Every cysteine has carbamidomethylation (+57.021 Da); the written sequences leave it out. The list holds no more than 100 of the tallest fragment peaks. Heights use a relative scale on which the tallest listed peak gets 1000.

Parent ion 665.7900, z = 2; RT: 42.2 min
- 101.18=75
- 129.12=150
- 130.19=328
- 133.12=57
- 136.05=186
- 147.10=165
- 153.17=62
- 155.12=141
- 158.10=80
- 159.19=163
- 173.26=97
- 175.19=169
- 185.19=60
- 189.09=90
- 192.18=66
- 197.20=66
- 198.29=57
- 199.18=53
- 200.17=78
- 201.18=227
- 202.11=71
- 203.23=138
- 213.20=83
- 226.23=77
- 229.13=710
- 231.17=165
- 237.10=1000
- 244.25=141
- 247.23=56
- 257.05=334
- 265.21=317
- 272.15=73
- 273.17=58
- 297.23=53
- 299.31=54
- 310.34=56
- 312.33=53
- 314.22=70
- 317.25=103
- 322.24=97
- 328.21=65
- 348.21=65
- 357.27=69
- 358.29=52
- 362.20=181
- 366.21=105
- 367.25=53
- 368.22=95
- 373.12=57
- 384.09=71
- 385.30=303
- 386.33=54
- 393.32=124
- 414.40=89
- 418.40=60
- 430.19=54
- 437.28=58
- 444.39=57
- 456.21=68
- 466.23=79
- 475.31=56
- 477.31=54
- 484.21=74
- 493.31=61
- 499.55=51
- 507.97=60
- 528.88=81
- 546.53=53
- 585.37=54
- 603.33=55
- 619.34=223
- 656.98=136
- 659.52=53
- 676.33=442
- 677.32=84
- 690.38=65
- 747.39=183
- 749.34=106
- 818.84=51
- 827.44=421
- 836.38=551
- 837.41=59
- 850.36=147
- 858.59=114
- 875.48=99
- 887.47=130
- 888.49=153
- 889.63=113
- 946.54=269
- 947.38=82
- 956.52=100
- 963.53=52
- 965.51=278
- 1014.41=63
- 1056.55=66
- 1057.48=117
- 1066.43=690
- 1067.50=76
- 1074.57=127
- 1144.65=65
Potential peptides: {"TYTECGPEAFR": "99%"}
Mods: only the fixed ones
Formula: C57H83N15O20S
Calculated mass: 1329.5660 Da
Explained intensity: 35%
Bond coverage: 8 of 10
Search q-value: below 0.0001
Protein: Uncharacterized protein (SPN3US_0030, G5DEC3)
Organism: Salmonella phage
Measured neutral mass: 1329.565 Da
Explained peaks:
* 136.05 = immonium Y
* 158.10 = y1-NH3
* 175.19 = y1
* 237.10 = a2
* 247.23 = b2-H2O
* 265.21 = b2
* 322.24 = y2
* 348.21 = b3-H2O
* 366.21 = b3
* 393.32 = y3
* 477.31 = b4-H2O
* 619.34 = y5
* 656.98 = p-H2O(2+)
* 676.33 = y6
* 677.32 = y6 isotope
* 836.38 = y7
* 837.41 = y7 isotope
* 965.51 = y8
* 1066.43 = y9
* 1067.50 = y9 isotope

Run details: This sample is of Salmonella phage SPN3US origin. Proteolysis: trypsin. Instrument | Orbitrap Fusion Lumos. Fragment masses are of low resolution, good to about 0.5 m/z.